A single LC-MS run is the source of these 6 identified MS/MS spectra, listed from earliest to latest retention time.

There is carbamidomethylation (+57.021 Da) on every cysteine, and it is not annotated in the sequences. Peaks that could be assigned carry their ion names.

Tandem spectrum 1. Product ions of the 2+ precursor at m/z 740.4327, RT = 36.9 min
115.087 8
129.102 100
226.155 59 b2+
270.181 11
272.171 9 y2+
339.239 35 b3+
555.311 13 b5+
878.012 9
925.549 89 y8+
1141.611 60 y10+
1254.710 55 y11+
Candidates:
1. PKISEPLTQTLPR: good
Modifications: none

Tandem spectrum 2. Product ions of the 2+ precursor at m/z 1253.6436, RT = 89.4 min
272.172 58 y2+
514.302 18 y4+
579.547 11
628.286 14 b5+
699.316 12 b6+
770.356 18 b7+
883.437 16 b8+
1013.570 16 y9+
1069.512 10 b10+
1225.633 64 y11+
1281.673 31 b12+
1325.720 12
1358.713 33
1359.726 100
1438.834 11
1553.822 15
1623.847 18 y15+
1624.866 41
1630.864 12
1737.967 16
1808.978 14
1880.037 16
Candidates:
1. FTQHNAAIADLVPDATIVDLEPR: good
Modifications: none

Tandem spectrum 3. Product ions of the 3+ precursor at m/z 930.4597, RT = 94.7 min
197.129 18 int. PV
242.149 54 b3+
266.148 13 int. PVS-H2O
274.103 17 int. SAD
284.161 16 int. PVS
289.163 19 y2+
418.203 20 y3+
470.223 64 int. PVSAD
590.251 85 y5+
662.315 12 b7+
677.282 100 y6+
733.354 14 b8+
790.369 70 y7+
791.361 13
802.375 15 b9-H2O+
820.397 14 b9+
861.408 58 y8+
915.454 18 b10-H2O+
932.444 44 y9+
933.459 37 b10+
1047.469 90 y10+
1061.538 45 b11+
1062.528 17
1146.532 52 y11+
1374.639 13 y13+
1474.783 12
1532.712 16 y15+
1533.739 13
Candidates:
1. AAVVSSM[Oxidation]ASLQPVSADLVDAALSGDENR: firm
Modifications: oxidation on M7

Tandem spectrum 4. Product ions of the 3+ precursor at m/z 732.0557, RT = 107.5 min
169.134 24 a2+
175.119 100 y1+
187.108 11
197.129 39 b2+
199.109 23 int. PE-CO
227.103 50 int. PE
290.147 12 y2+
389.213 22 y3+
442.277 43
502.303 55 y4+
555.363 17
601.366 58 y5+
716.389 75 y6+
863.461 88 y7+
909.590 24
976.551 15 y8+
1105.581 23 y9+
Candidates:
1. VPELHRELDELFDVLVDR: firm
Modifications: none

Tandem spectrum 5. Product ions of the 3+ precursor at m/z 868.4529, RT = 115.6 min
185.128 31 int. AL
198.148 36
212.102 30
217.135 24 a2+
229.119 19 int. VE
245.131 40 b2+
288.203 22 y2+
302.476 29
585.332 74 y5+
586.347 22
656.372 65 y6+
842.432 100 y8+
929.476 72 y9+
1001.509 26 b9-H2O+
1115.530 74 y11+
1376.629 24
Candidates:
1. LMVEQTFIGATALLDASGEAPAELR: good
Modifications: none

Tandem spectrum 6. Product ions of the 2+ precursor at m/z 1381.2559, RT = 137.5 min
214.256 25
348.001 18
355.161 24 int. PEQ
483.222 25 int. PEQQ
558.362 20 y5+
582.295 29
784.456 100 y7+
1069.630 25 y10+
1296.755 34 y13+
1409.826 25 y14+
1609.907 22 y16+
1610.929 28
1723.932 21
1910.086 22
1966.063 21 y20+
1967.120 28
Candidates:
1. LTPEQQVGDALAELGGLATLPEANIIK: good
Modifications: none

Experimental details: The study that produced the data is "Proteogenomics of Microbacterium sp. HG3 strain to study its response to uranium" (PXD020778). Organism(s): Microbacterium sp. Sample details: strain: HG3. Protease for the digest: trypsin. For these measurements the instrument was Q Exactive HF.